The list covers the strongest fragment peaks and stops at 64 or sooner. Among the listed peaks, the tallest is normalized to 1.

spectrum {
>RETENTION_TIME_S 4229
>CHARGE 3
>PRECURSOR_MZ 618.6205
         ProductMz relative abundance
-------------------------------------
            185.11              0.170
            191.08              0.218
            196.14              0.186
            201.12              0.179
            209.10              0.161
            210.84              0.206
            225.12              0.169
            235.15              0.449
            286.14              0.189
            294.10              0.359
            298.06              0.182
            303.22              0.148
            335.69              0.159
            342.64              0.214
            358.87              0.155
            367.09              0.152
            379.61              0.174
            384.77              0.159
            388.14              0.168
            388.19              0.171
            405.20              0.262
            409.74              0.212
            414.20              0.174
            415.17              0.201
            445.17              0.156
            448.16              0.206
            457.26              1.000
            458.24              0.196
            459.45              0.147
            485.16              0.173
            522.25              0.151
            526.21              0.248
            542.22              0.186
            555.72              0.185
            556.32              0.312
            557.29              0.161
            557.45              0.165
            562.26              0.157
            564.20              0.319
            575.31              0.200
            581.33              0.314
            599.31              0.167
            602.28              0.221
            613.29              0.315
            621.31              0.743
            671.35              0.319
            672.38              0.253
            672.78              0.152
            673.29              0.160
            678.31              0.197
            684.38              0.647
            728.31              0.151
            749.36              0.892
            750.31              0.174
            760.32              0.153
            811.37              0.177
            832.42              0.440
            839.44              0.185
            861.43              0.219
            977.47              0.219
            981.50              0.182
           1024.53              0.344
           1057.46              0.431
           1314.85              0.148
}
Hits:
* GDEAELYVDIGAYGEPR - possible
Measured neutral mass: 1852.840 Da
Ion assignments: {"458.24": "y4", "749.36": "y7", "760.32": "b7-18", "977.47": "y9"}

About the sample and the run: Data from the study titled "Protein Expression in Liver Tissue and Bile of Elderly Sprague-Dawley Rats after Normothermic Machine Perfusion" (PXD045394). Taxonomy: Rattus norvegicus. Liver tissue homogenized and lyophilized; bile after 6 h perfusion; FASP digestion and desalting; nanoHPLC (UltiMate 3000) coupled to ESI-QTOF Impact II; ProteinScape label-free quantification, emPAI for bile. Sample details: strain: Sprague-Dawley; material: liver tissue. The digestion used trypsin. Acquired on impact II.